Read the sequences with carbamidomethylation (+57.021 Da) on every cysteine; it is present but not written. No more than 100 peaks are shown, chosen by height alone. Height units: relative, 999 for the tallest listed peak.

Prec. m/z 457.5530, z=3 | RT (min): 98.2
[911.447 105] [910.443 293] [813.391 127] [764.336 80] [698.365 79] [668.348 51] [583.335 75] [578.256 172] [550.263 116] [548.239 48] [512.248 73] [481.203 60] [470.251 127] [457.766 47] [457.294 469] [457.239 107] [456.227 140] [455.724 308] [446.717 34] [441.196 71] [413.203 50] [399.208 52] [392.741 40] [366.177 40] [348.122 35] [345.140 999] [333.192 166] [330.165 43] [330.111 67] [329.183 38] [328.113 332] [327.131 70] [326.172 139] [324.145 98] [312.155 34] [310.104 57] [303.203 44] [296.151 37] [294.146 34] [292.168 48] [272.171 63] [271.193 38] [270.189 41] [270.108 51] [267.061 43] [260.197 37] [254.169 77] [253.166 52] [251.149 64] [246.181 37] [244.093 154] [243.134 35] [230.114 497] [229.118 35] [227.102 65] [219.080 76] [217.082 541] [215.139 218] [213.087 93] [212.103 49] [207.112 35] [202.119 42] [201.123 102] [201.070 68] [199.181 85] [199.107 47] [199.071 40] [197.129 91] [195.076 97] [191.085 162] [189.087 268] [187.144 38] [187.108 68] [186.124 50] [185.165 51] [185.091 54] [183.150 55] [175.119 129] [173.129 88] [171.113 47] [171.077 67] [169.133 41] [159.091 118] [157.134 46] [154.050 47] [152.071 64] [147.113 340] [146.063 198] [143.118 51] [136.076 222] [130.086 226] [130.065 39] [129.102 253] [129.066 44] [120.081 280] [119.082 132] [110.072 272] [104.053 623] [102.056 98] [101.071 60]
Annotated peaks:
* 147.113 = y1+ +K
* 333.192 = y2+ +W
* 470.251 = y3+ +H
* 583.335 = y4+ +L
* 292.168 = y4++
* 698.365 = y5+ +D
* 813.391 = y6+ +D
* 910.443 = y7+ +P
* 455.724 = y7++
* 219.080 = b2+ +MS
* 348.122 = b3+ +E
* 129.102 = y1-H2O+
* 130.086 = y1-NH3+
* 446.717 = y7-H2O++
* 201.070 = b2-H2O+
* 330.111 = b3-H2O+
* 191.085 = a2+
* 312.155 = internal-SEL-H2O
* 326.172 = internal-LPD
* 328.113 = internal-PDD
* 330.165 = internal-SEL
* 366.177 = internal-DLH
* 441.196 = internal-LPDD
* 481.203 = internal-DDLH
* 578.256 = internal-PDDLH
* 764.336 = internal-PDDLHW
* 102.056 = imm. E
* 104.053 = imm. M
* 110.072 = imm. H
* 159.091 = imm. W
* 456.227 = y7++ M+1
* 911.447 = y7+ M+1
Top hit: MSELPDDLHWK
Confidence: almost certain
Modified residues: none
Formula: C61H91N15O19S
Precursor mass error: +2.6 ppm
Intensity explained: 40%
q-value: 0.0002
Source protein: Ectonucleotide pyrophosphatase/phosphodiesterase family member 6 (CELE_T03G6.3, Q22129)
Species: Caenorhabditis elegans
Precursor neutral mass: 1369.637 Da

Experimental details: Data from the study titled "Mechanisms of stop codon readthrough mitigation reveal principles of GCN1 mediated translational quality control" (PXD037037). Species in the dataset: Caenorhabditis elegans and Homo sapiens. The digestion used trypsin. The measurements used Q Exactive HF as the mass spectrometer and HCD for fragmentation.